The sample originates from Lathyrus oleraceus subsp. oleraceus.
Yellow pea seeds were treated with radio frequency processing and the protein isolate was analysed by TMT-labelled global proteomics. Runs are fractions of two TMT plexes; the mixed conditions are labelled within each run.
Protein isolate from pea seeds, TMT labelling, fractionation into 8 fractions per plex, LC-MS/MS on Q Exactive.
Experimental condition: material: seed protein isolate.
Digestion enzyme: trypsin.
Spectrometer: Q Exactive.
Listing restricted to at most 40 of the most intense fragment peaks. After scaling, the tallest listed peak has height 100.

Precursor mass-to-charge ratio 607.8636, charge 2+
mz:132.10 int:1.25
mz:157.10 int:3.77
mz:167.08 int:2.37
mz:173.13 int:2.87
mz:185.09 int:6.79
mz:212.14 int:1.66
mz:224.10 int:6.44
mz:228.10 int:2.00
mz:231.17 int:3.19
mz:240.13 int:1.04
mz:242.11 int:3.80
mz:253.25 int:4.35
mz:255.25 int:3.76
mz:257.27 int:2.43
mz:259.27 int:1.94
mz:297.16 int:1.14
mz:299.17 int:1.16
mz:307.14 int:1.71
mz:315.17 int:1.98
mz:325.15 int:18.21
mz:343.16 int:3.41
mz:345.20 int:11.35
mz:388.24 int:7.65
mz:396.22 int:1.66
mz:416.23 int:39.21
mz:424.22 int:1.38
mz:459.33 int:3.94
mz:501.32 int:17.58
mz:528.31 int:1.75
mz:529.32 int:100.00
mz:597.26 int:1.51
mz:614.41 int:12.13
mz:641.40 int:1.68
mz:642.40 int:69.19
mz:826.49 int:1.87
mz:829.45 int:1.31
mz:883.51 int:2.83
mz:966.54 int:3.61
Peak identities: {"b3": 529.32, "b4": 642.40, "b2": 416.23, "a3": 501.32, "a4": 614.41, "b1": 345.20, "a2": 388.24, "internal-PS": 185.09, "internal-PSG-H2O": 224.10, "internal-PSG": 242.11, "internal-PS-CO": 157.10, "b8-H2O": 966.54, "internal-PSGT": 343.16, "y2": 231.17, "b7": 883.51, "internal-PS-H2O": 167.08, "b6": 826.49, "y1": 132.10}
Call: (+229.16)-DALIPSGTVI [almost certain, 99%]
Modifications: a TMT 6/10/11-plex tag on the N-terminus
Theoretical neutral mass: 1213.7121 Da
Error: +0.5 ppm
Share of listed intensity explained: 84%
Cleavages seen: 8 of 9
Measured neutral mass: 1213.713 Da
Order taken from the database: P5-S6